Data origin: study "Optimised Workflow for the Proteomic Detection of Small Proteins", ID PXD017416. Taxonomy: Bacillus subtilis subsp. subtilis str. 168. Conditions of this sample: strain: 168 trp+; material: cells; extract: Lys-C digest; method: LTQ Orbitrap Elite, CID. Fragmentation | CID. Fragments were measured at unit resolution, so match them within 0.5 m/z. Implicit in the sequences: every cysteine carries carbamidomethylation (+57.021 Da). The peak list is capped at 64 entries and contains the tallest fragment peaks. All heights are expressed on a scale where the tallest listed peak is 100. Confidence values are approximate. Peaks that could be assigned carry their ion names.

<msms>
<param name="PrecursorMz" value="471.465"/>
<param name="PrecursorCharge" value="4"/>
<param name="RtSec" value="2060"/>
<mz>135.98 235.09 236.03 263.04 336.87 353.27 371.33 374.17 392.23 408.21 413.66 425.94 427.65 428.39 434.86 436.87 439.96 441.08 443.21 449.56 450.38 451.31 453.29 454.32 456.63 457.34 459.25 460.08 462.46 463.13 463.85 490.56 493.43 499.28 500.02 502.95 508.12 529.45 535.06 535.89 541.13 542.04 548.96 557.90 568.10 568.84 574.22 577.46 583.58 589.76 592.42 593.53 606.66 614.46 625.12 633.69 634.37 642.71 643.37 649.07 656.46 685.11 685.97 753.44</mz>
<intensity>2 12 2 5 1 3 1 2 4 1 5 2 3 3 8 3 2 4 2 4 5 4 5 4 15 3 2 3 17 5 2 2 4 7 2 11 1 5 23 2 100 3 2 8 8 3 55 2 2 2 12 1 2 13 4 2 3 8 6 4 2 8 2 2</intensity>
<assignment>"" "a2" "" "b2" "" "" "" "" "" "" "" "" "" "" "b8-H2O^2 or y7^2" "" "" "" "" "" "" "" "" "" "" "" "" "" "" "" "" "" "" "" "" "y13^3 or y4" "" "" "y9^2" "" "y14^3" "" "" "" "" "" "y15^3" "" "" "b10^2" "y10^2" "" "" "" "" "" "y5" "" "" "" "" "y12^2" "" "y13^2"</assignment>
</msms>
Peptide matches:
  YVDHGQDAEYAMEARK (99%)
Mods: none | Chemical formula: C80H119N23O28S | Calculated monoisotopic mass: 1881.8316 Da | Explained intensity: 54% | Backbone bonds with an ion: 8 of 15 | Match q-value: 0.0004 | Organism: Bacillus subtilis | Measured neutral mass: 1881.831 Da